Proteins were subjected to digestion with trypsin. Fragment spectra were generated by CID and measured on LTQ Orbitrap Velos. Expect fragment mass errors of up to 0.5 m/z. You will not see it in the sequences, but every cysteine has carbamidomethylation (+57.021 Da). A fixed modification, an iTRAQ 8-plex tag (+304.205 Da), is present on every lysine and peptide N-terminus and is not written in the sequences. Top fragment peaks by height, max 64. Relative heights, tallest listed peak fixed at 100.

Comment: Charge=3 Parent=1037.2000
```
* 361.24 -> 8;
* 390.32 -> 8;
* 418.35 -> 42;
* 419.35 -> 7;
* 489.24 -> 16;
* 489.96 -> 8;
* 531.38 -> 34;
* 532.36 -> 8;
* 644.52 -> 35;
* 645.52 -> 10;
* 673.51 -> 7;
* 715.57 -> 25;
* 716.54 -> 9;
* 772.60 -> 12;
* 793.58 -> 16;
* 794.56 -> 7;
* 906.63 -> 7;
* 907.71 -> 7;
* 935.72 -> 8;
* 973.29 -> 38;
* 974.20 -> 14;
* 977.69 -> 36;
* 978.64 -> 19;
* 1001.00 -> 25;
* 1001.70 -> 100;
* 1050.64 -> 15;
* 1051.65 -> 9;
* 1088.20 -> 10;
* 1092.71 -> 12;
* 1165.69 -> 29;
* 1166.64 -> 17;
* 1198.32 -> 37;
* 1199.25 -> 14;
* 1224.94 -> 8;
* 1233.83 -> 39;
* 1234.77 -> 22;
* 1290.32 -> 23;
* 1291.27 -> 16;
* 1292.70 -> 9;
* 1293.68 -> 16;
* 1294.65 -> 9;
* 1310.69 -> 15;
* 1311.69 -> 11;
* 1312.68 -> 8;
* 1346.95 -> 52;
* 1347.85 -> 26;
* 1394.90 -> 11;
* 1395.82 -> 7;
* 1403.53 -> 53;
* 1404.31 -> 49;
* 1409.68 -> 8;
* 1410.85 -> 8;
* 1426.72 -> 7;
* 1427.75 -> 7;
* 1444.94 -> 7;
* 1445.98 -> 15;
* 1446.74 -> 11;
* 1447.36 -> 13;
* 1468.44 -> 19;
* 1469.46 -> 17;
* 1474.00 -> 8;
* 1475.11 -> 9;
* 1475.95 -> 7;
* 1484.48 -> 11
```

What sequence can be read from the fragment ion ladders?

The 3+ precursor ion, m/z 1037.2000, has neutral mass 3108.578 Da.

y series, C-terminal residue first, counted from water plus a proton (19.018):
y 361.24: +342.22 = possibly R + W
y 793.58: +432.34 = K(+304.21)
y 906.63: +113.05 = L/I
y 977.69: +71.06 = A
y 1092.71: +115.02 = D
y 1310.69: +217.98 = possibly A + F, or A + M(+15.99), or M + S
Last y -> MH+ (whole peptide): 1798.90 = unidentified residues

The b series is read from the N-terminus and starts from a proton (1.007):
b1 418.35: +417.34 = L/I with the terminal +304.21
b2 531.38: +113.03 = L/I
b3 644.52: +113.14 = L/I
b4 715.57: +71.05 = A
b5 772.60: +57.03 = G
b6 935.72: +163.12 = Y
b7 1050.64: +114.92 = D
b8 1165.69: +115.05 = D
b10 1426.72: +261.03 = possibly C(+57.02) + T, or F + N, or M(+15.99) + N

Between the cleavages of b 1426.72 and y 1310.69, by the precursor mass: 373.18 = unidentified residues

Together the steps give LLLAGYDD<gap 261.03><gap 373.18><gap 217.98>DALK<gap 342.22>, with each open stretch written as its mass. L stands for leucine or isoleucine, which have the same mass.

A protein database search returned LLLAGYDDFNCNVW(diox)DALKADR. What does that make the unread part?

261.03 Da is FN, whose residues add up to 261.111.
373.18 Da is C(cam)NV, whose residues add up to 373.142.
217.98 Da is W(diox), whose residues add up to 218.069.
342.22 Da is ADR, whose residues add up to 342.165.
The peptide's calculated mass is 3108.580 Da.

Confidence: highly likely, 90%
Annotated peaks:
  361.24 y3+
  390.32 a1+
  418.35 b1+
  419.35 b1+ iso1
  531.38 b2+
  532.36 b2+ iso1
  644.52 b3+
  645.52 b3+ iso1
  715.57 b4+
  716.54 b4+ iso1
  772.60 b5+
  793.58 y4+
  794.56 y4+ iso1
  906.63 y5+
  935.72 b6+
  973.29 y13++
  977.69 y6+
  978.64 y6+ iso1
  1050.64 b7+
  1051.65 b7+ iso1
  1088.20 y15++
  1092.71 y7+
  1165.69 b8+
  1166.64 b8+ iso1
  1198.32 y17++
  1233.83 y18++
  1290.32 y19++
  1292.70 y8-H2O+
  1293.68 y8-NH3+
  1294.65 y8-NH3+ iso1
  1310.69 y8+
  1311.69 y8+ iso1
  1346.95 y20++
  1410.85 b19++
  1426.72 b10+
  1427.75 b10+ iso1
  1468.44 b20++